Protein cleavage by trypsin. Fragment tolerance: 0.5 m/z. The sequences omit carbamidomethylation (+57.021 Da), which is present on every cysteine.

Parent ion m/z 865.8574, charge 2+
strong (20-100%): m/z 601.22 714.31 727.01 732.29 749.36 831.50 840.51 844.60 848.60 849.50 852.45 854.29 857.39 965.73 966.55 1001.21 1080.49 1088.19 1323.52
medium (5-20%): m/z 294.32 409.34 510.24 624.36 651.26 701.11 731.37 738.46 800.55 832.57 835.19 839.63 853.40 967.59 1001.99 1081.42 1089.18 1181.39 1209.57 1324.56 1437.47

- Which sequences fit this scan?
  - MFENENNNNNTDFK 99%

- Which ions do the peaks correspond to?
  852.45 y_7
1080.49 y_9
1323.52 y_11
727.01 y_12 2+
738.46 y_6
624.36 y_5
1437.47 b_12
409.34 y_3
510.24 y_4
651.26 b_5
1081.42 y_9 isotope
294.32 y_2
1209.57 y_10
1324.56 y_11 isotope
800.55 y_13 2+
853.40 y_7 isotope

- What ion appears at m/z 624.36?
  The ion y_5 gives the peak at m/z 624.36; it corresponds to the last 5 residues (NTDFK), charge 1+.

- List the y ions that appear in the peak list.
  y2, y3, y4, y5, y6, y7, y9, y10, y11, y12 and y13.